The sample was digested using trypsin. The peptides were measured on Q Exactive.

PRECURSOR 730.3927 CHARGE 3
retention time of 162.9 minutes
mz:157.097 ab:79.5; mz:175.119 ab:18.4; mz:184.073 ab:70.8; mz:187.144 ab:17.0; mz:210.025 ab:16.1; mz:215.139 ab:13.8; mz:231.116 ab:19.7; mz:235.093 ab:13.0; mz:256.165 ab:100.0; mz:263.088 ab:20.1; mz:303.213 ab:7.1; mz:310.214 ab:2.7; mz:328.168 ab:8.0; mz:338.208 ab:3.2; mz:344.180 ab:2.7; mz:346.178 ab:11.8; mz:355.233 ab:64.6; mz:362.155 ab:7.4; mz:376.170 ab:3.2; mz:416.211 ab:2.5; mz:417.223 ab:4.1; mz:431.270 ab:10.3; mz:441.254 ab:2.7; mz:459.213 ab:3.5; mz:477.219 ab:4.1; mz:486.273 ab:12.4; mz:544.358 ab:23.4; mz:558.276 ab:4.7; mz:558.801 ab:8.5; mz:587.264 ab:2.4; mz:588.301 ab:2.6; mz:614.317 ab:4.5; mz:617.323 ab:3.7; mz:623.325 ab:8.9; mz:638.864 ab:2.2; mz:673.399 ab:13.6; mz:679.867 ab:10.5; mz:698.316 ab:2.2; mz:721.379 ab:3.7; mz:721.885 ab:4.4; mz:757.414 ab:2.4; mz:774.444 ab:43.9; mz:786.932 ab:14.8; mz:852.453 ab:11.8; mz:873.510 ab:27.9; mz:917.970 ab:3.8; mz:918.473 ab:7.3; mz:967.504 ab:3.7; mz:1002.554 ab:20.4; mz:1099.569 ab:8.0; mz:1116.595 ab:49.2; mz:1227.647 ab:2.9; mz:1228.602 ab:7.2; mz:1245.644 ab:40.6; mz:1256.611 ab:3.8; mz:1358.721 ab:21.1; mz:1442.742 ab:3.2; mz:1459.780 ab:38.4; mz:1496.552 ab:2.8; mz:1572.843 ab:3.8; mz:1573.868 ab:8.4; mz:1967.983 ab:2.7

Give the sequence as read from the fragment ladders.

Precursor record: m/z 730.3927 | charge 3+ | neutral mass 2188.156 Da.

Beginning at water plus a proton (19.018), read the y ions from the C-terminus:
y1 175.119: +156.101 = R
y2 303.213: +128.094 = K
y3 431.270: +128.057 = Q
y4 544.358: +113.088 = L/I
y5 673.399: +129.041 = E
y6 774.444: +101.045 = T
y7 873.510: +99.066 = V
y8 1002.554: +129.044 = E
y9 1116.595: +114.041 = N
y10 1245.644: +129.049 = E
y11 1358.721: +113.077 = L/I
y12 1459.780: +101.059 = T
Subtracting the last y ion from MH+: 729.38 = a stretch that the mass alone does not identify

The b ions, taken from the N-terminus, build up from a proton (1.007):
b? 157.097: +156.090 = a gap that may be R, or G + V (this step gives no order)
b? 256.165: +99.068 = V
b? 355.233: +99.068 = V
b? 486.273: +131.040 = M

Given the precursor mass, the b ion at 486.273 and the y ion at 1459.780 break bonds that are 244.12 apart: a gap that may be F + P, or L/I + M (this step gives no order)

What the steps support is <156.090>VVM<244.12>TLENEVTELQKR; they leave the rest open. Read L as L or I.

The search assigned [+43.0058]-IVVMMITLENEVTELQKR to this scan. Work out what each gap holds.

156.090 Da is [+43.0058]-I, whose residues add up to 156.090.
244.12 Da is MI, whose residues add up to 244.125.
The peptide's calculated mass is 2188.160 Da.

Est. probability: 0.90
Fragment ions:
b1	157.10
y1	175.12
internal IT-CO	187.14
internal IT	215.14
internal VM	231.12
internal MM-CO	235.09
b2	256.17
internal MM	263.09
y2	303.21
internal MIT-H2O	328.17
internal TLE	344.18
internal MIT	346.18
b3	355.23
internal VMM	362.16
internal MMI	376.17
y3	431.27
internal MMIT	477.22
b4	486.27
y4	544.36
y9²⁺	558.80
y10-H2O²⁺	614.32
y10²⁺	623.33
y5	673.40
y11²⁺	679.87
y12-H2O²⁺	721.38
y12-NH3²⁺	721.89
y6-NH3	757.41
y6	774.44
y13²⁺	786.93
y14²⁺	852.45
y7	873.51
y15²⁺	917.97
y15²⁺+i	918.47
y16²⁺	967.50
y8	1002.55
y9-NH3	1099.57
y9	1116.60
y10-NH3	1228.60
y10	1245.64
y11	1358.72
y12-NH3	1442.74
y12	1459.78
y13	1572.84